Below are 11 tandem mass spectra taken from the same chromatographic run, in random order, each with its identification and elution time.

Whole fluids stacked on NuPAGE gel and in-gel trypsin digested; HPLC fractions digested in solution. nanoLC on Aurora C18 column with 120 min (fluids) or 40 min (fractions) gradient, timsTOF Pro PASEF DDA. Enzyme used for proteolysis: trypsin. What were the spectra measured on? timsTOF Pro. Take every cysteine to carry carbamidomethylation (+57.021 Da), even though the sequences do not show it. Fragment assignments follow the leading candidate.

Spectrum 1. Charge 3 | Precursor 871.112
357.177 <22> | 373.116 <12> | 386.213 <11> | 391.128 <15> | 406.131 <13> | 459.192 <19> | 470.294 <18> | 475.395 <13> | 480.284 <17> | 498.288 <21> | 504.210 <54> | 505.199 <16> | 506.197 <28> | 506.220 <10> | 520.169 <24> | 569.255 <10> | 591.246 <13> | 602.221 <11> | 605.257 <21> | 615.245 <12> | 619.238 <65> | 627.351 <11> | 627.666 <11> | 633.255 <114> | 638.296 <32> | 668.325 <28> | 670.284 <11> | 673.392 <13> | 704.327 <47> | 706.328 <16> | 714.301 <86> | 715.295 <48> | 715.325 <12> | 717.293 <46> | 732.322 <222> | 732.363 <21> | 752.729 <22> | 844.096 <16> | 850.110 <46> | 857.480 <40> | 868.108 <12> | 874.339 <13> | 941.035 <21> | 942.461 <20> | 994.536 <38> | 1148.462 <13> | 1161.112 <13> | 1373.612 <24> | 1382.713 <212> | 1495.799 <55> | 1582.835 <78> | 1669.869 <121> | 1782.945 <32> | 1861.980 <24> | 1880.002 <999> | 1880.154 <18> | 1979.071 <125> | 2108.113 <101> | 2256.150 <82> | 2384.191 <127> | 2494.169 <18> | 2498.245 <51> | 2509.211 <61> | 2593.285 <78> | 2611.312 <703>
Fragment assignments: 357.18 = b3+ | 373.12 = internal-NEM(ox)-H2O | 391.13 = internal-NEM(ox) | 504.21 = b4+ | 505.20 = internal-EM(ox)EV | 520.17 = internal-NEM(ox)E | 569.26 = b5-CH4SO+ | 605.26 = a5+ | 615.25 = b5-H2O+ | 633.26 = b5+ | 668.33 = b6-CH4SO+ | 673.39 = y6+ | 704.33 = a6+ | 715.30 = b6-NH3+ | 732.32 = b6+ | 857.48 = y8+ | 942.46 = b8+ | 994.54 = y9+ | 1382.71 = y12+ | 1495.80 = y13+ | 1582.84 = y14+ | 1669.87 = y15+ | 1782.95 = y16+ | 1861.98 = y17-H2O+ | 1880.00 = y17+ | 1979.07 = y18+ | 2108.11 = y19+ | 2384.19 = y21+ | 2498.25 = y22+ | 2611.31 = precursor+
Plausible peptides: {"INEM(ox)EVPISSLPYQHPSGSIQIR": "very strong"}
tR = 67.1 min

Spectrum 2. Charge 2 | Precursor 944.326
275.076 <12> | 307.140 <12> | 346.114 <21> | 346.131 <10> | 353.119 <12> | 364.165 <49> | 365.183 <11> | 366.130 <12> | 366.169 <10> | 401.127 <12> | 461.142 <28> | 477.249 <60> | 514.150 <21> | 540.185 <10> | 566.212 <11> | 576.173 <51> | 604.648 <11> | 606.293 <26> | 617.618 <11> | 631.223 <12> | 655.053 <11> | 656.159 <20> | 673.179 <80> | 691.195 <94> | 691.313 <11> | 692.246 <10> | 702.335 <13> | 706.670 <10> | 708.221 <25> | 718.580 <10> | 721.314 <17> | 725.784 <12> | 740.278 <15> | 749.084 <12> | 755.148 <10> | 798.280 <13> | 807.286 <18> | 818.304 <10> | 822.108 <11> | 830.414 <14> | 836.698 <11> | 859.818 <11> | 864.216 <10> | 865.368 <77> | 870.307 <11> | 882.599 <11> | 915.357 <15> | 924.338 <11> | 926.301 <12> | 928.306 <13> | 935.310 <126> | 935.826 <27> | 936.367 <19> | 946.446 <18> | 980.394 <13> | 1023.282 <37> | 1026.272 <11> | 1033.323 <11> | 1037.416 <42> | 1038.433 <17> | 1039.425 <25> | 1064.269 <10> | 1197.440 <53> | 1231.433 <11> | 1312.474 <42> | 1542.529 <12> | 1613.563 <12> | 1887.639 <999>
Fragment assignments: 275.08 = b2+ | 307.14 = y2+ | 346.11 = b3+ | 364.17 = y3+ | 461.14 = b4+ | 477.25 = y4+ | 576.17 = b5+ | 606.29 = y5+ | 673.18 = b6-H2O+ | 691.20 = b6+ | 721.31 = y6+ | 798.28 = y15-H2O++ | 807.29 = y15++ | 865.37 = y8+ | 935.31 = precursor-H2O++ | 980.39 = y9+ | 1023.28 = b9+ | 1037.42 = y10+ | 1197.44 = y11+ | 1312.47 = y12+ | 1542.53 = y14+ | 1613.56 = y15+ | 1887.64 = precursor+
Plausible peptides: {"CNADDDCGDGSDELGCK": "very strong"}
tR = 18.4 min

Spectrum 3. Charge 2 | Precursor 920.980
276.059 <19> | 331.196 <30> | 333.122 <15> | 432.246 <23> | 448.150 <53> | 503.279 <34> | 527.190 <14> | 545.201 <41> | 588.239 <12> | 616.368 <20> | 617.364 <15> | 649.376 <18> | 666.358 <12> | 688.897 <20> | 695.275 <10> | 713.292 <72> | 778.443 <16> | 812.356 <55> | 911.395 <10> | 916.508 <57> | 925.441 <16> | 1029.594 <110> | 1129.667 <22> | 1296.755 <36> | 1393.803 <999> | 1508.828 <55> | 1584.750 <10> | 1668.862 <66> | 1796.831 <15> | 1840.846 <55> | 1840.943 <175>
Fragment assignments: 331.20 = y3+ | 333.12 = b3+ | 432.25 = y4+ | 448.15 = b4+ | 503.28 = y5+ | 527.19 = b5-H2O+ | 545.20 = b5+ | 616.37 = y6+ | 688.90 = y14-NH3++ | 695.28 = b7-H2O+ | 713.29 = b7+ | 812.36 = b8+ | 916.51 = y9+ | 925.44 = b9+ | 1029.59 = y10+ | 1296.76 = y13+ | 1393.80 = y14+ | 1508.83 = y15+ | 1668.86 = y16+ | 1840.94 = precursor+
Plausible peptides: {"TACDPPAVLSNVIATPSK": "very strong"}
tR = 67.3 min

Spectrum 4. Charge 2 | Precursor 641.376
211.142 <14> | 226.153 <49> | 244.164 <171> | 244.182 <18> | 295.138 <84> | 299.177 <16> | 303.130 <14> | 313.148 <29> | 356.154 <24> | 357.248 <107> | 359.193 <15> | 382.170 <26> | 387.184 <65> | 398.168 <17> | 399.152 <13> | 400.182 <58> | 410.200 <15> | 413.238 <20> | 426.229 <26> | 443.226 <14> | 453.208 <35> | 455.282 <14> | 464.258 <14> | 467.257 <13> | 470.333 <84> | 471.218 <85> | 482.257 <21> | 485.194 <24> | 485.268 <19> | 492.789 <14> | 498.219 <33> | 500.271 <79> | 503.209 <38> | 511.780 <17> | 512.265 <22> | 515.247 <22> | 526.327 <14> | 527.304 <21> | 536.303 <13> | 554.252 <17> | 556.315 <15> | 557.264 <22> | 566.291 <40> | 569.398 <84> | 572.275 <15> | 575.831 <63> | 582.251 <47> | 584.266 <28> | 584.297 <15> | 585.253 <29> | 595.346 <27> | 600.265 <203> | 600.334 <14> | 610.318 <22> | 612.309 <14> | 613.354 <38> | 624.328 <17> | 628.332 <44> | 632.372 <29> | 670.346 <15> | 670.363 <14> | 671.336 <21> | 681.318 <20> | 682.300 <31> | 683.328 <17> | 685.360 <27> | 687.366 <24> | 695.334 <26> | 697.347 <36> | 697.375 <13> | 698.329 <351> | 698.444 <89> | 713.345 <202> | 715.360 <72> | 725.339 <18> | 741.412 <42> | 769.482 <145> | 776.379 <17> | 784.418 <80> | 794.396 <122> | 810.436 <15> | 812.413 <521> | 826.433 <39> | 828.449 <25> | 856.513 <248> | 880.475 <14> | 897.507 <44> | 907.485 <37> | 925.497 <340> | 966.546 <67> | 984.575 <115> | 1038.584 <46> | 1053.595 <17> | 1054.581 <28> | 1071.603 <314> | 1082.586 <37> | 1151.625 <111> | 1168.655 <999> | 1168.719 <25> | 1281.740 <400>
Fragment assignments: 211.14 = b2+ | 226.15 = y2-H2O+ | 244.16 = y2+ | 295.14 = internal-PSQ-H2O | 303.13 = internal-SQS | 313.15 = internal-PSQ | 357.25 = y3+ | 387.18 = internal-SAEV | 400.18 = internal-PSQS | 413.24 = internal-AEVI | 426.23 = b4+ | 455.28 = internal-EVIL | 470.33 = y4+ | 471.22 = internal-PSQSA | 492.79 = y9++ | 527.30 = y10-H2O++ | 536.30 = y10++ | 566.29 = b6-H2O+ | 569.40 = y5+ | 575.83 = y11-H2O++ | 584.30 = b6+ | 600.27 = internal-PSQSAE | 632.37 = precursor-H2O++ | 695.33 = b7-H2O+ | 698.44 = y6+ | 713.35 = b7+ | 769.48 = y7+ | 784.42 = a8+ | 794.40 = b8-H2O+ | 812.41 = b8+ | 856.51 = y8+ | 897.51 = a9+ | 907.49 = b9-H2O+ | 925.50 = b9+ | 966.55 = y9-H2O+ | 984.58 = y9+ | 1038.58 = b10+ | 1053.60 = y10-H2O+ | 1054.58 = y10-NH3+ | 1071.60 = y10+ | 1151.63 = y11-NH3+ | 1168.66 = y11+ | 1281.74 = precursor+
Plausible peptides: {"IPSQSAEVILPK": "very strong"}
tR = 47.2 min

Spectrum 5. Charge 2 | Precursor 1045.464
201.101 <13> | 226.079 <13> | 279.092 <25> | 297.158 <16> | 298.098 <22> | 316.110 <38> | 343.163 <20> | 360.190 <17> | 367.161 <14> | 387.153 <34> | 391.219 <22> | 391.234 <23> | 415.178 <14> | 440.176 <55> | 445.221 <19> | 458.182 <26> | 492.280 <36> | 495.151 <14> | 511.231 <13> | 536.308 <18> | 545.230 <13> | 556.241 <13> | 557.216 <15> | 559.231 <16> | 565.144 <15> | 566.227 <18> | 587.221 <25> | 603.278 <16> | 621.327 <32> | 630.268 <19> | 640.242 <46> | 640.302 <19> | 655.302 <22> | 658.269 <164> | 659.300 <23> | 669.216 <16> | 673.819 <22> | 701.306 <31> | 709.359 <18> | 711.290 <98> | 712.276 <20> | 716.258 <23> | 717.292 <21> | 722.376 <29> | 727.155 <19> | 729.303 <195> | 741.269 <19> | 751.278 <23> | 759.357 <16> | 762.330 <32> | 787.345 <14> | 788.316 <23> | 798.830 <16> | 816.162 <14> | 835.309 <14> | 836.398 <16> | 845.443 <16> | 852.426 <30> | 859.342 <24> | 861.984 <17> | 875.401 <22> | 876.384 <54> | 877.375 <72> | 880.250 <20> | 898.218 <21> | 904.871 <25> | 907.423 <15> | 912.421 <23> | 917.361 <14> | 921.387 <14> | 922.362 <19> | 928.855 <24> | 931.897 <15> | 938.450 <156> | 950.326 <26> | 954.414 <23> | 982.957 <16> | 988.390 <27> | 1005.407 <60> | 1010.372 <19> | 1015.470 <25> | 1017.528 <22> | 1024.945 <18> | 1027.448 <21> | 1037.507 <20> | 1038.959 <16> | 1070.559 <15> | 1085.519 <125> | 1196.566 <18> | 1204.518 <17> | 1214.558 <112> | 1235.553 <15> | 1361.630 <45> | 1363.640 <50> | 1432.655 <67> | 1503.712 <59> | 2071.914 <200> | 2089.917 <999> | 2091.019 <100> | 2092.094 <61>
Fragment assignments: 226.08 = b2-H2O+ | 343.16 = b3+ | 387.15 = internal-DEAA | 391.23 = y3+ | 440.18 = b4-H2O+ | 458.18 = b4+ | 492.28 = y4+ | 587.22 = b5+ | 621.33 = y5+ | 630.27 = a6+ | 658.27 = b6+ | 701.31 = a7+ | 711.29 = b7-H2O+ | 712.28 = b7-NH3+ | 722.38 = y6+ | 729.30 = b7+ | 859.34 = b8-NH3+ | 876.38 = b8+ | 938.45 = y8+ | 988.39 = b9-NH3+ | 1005.41 = b9+ | 1085.52 = y9+ | 1196.57 = y10-H2O+ | 1214.56 = y10+ | 1361.63 = y11+ | 1432.66 = y12+ | 1503.71 = y13+ | 2089.92 = precursor+
Plausible peptides: {"ENVDEAAFEFSETETMLK": "very strong"}
tR = 79.2 min

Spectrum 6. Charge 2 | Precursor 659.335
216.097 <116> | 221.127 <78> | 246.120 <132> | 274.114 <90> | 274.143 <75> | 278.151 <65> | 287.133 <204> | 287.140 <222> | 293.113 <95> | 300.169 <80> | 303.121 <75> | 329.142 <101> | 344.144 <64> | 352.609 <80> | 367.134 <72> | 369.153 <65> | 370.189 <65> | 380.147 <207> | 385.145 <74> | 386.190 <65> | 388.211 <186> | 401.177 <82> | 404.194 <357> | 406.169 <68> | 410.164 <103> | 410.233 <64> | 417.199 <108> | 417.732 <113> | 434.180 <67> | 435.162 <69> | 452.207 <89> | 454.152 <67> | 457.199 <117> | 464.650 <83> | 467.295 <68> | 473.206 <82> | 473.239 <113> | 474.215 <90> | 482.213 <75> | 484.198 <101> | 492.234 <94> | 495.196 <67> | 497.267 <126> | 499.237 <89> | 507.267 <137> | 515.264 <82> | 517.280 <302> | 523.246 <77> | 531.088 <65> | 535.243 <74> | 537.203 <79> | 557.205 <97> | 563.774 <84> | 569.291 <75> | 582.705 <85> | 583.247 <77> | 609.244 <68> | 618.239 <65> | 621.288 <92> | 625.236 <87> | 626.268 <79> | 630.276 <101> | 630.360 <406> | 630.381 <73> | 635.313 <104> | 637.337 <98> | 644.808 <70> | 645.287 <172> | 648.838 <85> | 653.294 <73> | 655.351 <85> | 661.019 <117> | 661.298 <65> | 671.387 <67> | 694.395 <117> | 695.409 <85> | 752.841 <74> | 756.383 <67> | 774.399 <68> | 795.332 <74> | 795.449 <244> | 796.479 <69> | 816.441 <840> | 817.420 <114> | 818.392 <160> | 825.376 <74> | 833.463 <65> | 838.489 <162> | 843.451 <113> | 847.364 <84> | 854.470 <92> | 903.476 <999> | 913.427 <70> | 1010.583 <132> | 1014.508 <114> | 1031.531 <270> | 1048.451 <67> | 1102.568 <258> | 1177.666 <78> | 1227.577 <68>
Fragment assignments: 216.10 = b2+ | 287.13 = b3+ | 401.18 = internal-NAQS | 404.19 = y3+ | 507.27 = y8-H2O++ | 515.26 = internal-QSWL | 517.28 = y4+ | 630.36 = y5+ | 816.44 = y6+ | 903.48 = y7+ | 1014.51 = y8-NH3+ | 1031.53 = y8+ | 1102.57 = y9+
Plausible peptides: {"TNAQSWLLCPK": "very strong"}
Further peaks fit a co-eluting peptide: TTVDGYCPATLTVVPSHR, charge 3, m/z 658.66; its peaks: 417.20 = b4+ | 474.22 = b5+ | 694.40 = y6+ | 795.45 = y7+ | 1177.67 = y11+
tR = 52.5 min

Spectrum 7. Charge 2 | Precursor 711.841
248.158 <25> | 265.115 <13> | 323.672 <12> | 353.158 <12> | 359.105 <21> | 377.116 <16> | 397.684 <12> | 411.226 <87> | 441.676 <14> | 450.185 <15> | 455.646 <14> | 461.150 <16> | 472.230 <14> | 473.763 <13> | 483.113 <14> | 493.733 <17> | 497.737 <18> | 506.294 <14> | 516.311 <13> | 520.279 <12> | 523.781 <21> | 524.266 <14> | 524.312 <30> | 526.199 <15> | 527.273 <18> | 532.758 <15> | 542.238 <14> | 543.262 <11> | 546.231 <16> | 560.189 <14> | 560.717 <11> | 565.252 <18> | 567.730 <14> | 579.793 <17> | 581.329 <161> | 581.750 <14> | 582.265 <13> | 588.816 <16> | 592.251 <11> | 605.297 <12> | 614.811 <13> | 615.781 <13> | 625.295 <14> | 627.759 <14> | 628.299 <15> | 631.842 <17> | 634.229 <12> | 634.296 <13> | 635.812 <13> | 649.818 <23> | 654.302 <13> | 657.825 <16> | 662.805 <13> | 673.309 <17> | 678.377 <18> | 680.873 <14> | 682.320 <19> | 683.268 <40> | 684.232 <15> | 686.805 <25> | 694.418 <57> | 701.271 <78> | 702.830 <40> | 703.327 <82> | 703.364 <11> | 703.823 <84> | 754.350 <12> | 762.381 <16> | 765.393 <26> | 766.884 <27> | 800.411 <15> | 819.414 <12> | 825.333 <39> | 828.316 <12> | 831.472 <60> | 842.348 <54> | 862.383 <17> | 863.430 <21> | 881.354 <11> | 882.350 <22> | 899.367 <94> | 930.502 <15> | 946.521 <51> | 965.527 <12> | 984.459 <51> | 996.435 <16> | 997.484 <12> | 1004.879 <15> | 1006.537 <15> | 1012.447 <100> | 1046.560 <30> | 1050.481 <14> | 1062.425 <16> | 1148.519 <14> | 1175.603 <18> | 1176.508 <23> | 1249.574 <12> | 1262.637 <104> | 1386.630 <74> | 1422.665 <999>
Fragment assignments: 248.16 = y2+ | 353.16 = internal-TNH | 359.11 = b3-H2O+ | 377.12 = b3+ | 411.23 = y3+ | 441.68 = b8-NH3++ | 450.19 = b8++ | 506.29 = y4-H2O+ | 523.78 = y9++ | 524.31 = y4+ | 579.79 = y10-NH3++ | 581.33 = y5+ | 694.42 = y6+ | 702.83 = precursor-H2O++ | 703.33 = precursor-NH3++ | 703.82 = precursor-NH3++ isotope | 825.33 = b7-NH3+ | 831.47 = y7+ | 842.35 = b7+ | 881.35 = b8-H2O+ | 882.35 = b8-NH3+ | 899.37 = b8+ | 984.46 = a9+ | 1012.45 = b9+ | 1046.56 = y9+ | 1175.60 = y10+ | 1262.64 = y11+ | 1422.67 = precursor+
Plausible peptides: {"CSETNHLGIYTK": "very strong"}
tR = 20.5 min

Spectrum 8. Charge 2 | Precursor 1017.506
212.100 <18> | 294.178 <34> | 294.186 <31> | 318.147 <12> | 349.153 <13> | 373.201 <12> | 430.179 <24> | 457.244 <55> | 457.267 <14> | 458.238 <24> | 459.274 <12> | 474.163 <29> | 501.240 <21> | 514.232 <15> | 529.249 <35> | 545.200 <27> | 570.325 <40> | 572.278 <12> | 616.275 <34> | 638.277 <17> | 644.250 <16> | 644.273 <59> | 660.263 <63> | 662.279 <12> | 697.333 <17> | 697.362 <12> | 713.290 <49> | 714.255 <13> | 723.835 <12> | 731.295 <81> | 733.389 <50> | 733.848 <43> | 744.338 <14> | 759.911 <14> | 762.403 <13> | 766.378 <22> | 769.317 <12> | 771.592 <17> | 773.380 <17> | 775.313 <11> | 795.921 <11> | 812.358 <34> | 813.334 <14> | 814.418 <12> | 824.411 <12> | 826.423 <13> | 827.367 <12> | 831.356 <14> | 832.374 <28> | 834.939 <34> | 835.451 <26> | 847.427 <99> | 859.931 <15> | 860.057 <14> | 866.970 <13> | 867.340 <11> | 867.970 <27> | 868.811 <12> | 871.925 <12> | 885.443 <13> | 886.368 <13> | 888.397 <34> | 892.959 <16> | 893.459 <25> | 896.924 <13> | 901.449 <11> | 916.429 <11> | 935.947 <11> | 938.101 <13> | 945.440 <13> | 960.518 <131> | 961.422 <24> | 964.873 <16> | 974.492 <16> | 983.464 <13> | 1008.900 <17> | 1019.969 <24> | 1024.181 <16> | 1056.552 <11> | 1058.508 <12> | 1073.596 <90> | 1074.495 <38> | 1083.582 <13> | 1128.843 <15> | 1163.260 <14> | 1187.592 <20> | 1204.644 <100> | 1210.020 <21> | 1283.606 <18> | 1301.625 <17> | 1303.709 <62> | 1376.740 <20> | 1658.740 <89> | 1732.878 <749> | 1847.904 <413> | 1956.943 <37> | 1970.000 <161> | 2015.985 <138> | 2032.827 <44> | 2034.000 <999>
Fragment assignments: 294.18 = y2+ | 318.15 = internal-M(ox)AV | 457.24 = y3+ | 474.16 = internal-DPNM(ox) | 570.33 = y4+ | 660.26 = b6+ | 713.29 = b7-H2O+ | 731.30 = b7+ | 733.39 = y5+ | 812.36 = b8-H2O+ | 813.33 = b8-NH3+ | 847.43 = y6+ | 960.52 = y7+ | 961.42 = b9+ | 1073.60 = y8+ | 1074.50 = b10+ | 1187.59 = b11+ | 1204.64 = y9+ | 1283.61 = b12-H2O+ | 1301.63 = b12+ | 1303.71 = y10+ | 1732.88 = y14+ | 1847.90 = y15+ | 2034.00 = precursor+
Plausible peptides: {"SVDPNM(ox)AVMLLNYLYFK": "very strong"}
tR = 96.4 min

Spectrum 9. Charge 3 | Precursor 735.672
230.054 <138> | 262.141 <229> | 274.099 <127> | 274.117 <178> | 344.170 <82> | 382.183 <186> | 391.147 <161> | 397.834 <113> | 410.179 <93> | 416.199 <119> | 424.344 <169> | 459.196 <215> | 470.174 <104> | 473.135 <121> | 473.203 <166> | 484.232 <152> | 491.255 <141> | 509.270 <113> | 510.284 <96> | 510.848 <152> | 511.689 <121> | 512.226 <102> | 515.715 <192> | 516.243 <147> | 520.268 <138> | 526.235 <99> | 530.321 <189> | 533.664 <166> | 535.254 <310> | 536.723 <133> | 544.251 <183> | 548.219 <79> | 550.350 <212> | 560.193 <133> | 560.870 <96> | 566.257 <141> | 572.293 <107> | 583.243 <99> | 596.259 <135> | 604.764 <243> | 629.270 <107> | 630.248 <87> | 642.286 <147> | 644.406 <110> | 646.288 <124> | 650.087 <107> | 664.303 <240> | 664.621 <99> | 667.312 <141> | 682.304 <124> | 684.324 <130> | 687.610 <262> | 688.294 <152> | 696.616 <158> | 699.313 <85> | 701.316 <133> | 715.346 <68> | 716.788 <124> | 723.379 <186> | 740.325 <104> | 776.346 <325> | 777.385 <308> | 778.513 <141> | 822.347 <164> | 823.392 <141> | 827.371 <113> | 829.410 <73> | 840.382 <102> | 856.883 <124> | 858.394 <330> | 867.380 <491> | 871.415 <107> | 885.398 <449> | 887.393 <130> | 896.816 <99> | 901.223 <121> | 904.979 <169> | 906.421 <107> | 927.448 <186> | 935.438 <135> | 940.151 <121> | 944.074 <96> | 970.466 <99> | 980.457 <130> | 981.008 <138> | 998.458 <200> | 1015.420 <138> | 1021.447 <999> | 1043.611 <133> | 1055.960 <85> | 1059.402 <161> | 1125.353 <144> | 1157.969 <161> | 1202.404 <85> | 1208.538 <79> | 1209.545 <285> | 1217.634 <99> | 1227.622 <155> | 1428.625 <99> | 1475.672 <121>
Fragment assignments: 262.14 = y2+ | 516.24 = internal-ESWL | 535.25 = y4+ | 646.29 = y5-H2O+ | 664.30 = y5+ | 699.31 = b6+ | 777.39 = y6+ | 867.38 = b7-H2O+ | 885.40 = b7+ | 906.42 = y7+ | 980.46 = b8-H2O+ | 998.46 = b8+ | 1021.45 = y8+ | 1428.63 = b11+
Plausible peptides: {"THFPESWLWDEIELCDK": "very strong"}
tR = 86.5 min

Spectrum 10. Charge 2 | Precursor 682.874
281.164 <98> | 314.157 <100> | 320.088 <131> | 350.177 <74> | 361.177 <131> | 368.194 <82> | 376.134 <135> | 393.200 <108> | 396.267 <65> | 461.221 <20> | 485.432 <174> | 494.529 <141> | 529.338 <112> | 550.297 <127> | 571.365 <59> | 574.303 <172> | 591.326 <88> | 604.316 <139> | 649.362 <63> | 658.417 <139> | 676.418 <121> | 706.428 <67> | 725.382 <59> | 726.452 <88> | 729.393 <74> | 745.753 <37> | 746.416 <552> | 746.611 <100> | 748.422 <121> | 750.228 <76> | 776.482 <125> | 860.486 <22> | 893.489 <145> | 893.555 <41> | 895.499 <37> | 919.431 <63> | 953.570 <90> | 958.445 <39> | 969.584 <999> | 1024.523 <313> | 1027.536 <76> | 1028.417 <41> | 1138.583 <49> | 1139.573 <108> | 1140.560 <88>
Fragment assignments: 550.30 = y4+ | 649.36 = y5+ | 729.39 = y6-NH3+ | 746.42 = y6+ | 893.49 = y7+ | 1024.52 = y8+ | 1138.58 = y9+
Plausible peptides: {"LLNMFPVDFIR": "strong", "LLNMFPVDFLR": "very weak"}
The I/L forms fit the peaks equally well.
tR = 91.5 min

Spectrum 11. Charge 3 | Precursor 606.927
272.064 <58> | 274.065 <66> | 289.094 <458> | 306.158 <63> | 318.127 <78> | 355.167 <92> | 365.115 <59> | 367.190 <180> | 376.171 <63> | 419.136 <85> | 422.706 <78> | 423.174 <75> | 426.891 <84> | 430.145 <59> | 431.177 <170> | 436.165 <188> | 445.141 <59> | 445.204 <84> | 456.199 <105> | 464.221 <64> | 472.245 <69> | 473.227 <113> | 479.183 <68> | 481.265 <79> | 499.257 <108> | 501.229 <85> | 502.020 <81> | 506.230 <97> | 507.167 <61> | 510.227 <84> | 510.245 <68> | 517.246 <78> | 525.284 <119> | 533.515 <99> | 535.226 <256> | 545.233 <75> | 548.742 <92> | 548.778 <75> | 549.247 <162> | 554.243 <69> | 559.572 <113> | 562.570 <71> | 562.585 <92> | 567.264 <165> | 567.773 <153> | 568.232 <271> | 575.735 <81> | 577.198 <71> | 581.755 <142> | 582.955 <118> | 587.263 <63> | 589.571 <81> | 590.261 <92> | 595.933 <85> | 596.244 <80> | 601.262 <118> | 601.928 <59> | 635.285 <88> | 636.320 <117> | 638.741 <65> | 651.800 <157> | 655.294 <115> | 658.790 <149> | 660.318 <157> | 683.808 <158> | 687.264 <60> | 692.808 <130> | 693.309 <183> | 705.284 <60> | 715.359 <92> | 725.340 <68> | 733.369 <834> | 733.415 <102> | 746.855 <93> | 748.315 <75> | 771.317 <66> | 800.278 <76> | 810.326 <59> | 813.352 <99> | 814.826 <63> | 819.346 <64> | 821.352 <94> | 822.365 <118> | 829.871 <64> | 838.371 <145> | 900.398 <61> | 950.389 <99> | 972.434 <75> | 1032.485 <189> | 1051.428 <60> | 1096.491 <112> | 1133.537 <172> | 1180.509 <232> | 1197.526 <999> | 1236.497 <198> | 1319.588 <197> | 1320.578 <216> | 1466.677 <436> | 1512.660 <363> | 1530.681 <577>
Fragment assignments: 289.09 = b2+ | 367.19 = y6++ | 419.14 = b3-NH3+ | 422.71 = y7-H2O++ | 436.17 = b3+ | 499.26 = y4+ | 548.74 = y9++ | 590.26 = y10-H2O++ | 601.26 = precursor-NH3+++ | 636.32 = y5+ | 683.81 = y11-NH3++ | 705.28 = b5-H2O+ | 715.36 = y6-H2O+ | 733.37 = y6+ | 810.33 = b6+ | 821.35 = y13-NH3++ | 829.87 = y13++ | 1032.49 = y9-CH4SO+ | 1096.49 = y9+ | 1133.54 = y10-CH4SO+ | 1180.51 = y10-NH3+ | 1197.53 = y10+ | 1466.68 = y12-CH4SO+ | 1512.66 = y12-H2O+ | 1530.68 = y12+
Plausible peptides: {"CQFWTSM(ox)EPHQHSK": "very strong"}
tR = 17.3 min